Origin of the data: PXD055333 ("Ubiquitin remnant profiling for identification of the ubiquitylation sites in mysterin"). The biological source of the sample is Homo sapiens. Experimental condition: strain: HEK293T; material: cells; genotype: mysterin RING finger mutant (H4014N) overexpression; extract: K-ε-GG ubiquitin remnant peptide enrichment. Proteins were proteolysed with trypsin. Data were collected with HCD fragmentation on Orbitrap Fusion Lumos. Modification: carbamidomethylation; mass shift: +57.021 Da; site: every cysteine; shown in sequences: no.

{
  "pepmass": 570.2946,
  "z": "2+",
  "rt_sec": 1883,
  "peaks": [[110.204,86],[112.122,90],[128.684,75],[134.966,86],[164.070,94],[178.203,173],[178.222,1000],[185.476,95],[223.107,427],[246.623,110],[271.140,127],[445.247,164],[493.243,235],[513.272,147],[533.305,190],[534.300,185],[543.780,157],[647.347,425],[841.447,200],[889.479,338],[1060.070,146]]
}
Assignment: SYK(gg)NSGTIR - 90%
PTMs: a diglycine remnant of ubiquitin on K3
Molecular formula: C47H78N16O17
Precursor mass error: +1.4 ppm
Intensity explained: 39%
Backbone bonds with an ion: 3 of 8
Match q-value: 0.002
From protein: Copine-1 (CPNE1, Q99829)
Residues: 254-262
Taxon: Homo sapiens
Precursor neutral mass: 1138.575 Da
What each peak is: {"223.107": "a2", "647.347": "y6", "889.479": "y7", "493.243": "b3", "533.305": "y5", "445.247": "y7(2+)"}